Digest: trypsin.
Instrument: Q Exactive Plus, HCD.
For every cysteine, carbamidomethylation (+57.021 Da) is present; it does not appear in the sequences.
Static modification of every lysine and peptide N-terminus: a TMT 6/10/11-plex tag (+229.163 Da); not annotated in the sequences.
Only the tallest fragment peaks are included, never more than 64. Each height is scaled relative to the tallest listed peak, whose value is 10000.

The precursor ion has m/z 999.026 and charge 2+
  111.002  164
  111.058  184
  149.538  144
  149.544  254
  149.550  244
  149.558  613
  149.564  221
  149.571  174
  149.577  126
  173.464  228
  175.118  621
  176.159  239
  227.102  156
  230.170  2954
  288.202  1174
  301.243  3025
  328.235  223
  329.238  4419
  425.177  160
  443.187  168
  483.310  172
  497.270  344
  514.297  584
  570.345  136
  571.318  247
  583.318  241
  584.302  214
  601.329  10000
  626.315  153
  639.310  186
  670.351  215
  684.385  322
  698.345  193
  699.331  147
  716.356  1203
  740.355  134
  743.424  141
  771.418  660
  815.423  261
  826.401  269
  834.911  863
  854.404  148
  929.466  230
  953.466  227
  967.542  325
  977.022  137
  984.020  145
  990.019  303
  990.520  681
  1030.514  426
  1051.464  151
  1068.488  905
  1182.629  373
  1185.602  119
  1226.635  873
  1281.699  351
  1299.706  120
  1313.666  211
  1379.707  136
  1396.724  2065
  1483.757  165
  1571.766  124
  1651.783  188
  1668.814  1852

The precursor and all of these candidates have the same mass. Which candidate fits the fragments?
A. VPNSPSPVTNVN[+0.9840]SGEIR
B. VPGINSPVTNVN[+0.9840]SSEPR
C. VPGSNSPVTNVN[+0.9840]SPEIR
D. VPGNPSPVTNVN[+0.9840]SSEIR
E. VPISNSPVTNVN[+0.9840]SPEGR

C, namely VPGSNSPVTNVN[+0.9840]SPEIR. Matched b and y fragment ions: 6 for A, 6 for B, 23 for C, 7 for D and 5 for E.

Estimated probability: 99%
Matched peaks: 601.329: y5 | 329.238: b1 | 301.243: a1 | 230.170: whole tag | 1396.724: b12 | 1668.814: y16 | 716.356: y6 | 288.202: y2 | 1226.635: y11 | 834.911: y16²⁺ | 990.520: precursor-NH3²⁺ | 771.418: b6 | 175.118: y1 | 514.297: y4 | 1030.514: y9 | 1182.629: b10 | 1281.699: b11 | 497.270: y4-NH3 | 967.542: b8 | 684.385: b5 | 990.019: precursor-H2O²⁺ | 826.401: y16-NH3²⁺ | 815.423: y7 | 583.318: y5-H2O | 929.466: y8 | 584.302: y5-NH3 | 1313.666: y12 | 698.345: y6-H2O | 1651.783: y16-NH3 | 483.310: b3 | 443.187: int(PGSNS) | 1483.757: b13 | 227.102: int(PE) | 626.315: int(PVTNVN[+0.9840]) | 699.331: y6-NH3 | 743.424: a6 | 1379.707: b12-NH3 | 570.345: b4 | 1571.766: y15